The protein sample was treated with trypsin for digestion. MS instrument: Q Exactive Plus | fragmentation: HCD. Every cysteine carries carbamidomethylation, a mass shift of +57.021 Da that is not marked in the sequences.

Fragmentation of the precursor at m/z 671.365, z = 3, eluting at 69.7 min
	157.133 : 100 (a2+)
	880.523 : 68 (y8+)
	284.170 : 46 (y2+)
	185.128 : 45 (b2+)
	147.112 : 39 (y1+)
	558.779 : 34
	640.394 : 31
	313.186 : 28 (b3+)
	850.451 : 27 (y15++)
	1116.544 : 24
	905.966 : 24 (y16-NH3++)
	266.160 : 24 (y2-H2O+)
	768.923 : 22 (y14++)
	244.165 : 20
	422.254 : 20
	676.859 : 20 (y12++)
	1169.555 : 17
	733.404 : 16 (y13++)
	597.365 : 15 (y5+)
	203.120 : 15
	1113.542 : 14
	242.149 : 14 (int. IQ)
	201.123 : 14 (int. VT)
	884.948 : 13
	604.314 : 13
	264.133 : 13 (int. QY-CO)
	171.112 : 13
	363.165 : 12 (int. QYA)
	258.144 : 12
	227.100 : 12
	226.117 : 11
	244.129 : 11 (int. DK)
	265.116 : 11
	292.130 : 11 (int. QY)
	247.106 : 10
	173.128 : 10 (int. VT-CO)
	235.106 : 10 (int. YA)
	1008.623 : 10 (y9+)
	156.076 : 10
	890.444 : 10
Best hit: AIQYAIDNDKPSVTLVHK [near certain]
Molecular formula: C90H146N24O28 | Calculated monoisotopic mass: 2011.0738 Da | Measured neutral mass: 2011.073 Da | Order taken from the database: A1-I2, D7-D9, P11-V13, T14-V16